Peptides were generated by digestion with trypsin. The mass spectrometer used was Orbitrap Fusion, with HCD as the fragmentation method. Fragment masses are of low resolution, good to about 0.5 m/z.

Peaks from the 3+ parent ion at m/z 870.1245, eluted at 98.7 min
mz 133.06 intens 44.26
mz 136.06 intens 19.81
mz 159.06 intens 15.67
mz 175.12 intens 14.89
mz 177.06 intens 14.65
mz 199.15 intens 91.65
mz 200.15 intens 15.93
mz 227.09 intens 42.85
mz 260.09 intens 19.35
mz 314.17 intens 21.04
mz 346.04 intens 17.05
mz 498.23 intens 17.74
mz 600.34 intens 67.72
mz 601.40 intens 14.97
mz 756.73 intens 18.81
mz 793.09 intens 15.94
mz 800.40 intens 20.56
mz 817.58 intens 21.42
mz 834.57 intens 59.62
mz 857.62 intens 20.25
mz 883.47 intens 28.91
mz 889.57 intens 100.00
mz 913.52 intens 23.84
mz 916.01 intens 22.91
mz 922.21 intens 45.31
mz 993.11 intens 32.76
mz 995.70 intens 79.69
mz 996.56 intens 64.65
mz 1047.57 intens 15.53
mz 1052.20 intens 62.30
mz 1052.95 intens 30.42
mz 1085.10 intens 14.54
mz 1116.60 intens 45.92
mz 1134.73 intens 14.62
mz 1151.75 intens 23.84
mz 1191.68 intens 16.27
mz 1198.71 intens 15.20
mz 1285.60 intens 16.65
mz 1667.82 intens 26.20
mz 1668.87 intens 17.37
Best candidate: LISAMDFYPTALDAADISIPKDLK [90%]
PTMs: none | Molecular formula: C119H190N26O37S | Calculated monoisotopic mass: 2607.3506 Da | Precursor error: +0.4 ppm | Share of listed intensity explained: 39% | Cleavages seen: 9 of 23
Peak annotations: y2 at 260.09, y5 at 600.34, y7 at 800.40, y8 at 913.52, y12 at 1285.60, y16 at 1667.82, y16++ at 834.57, y17++ at 916.01, y22++ at 1191.68, b2 at 227.09, b3 at 314.17, b5-H2O at 498.23, a2 at 199.15, imm(Y) at 136.06, y5 isotope at 601.40, y16 isotope at 1668.87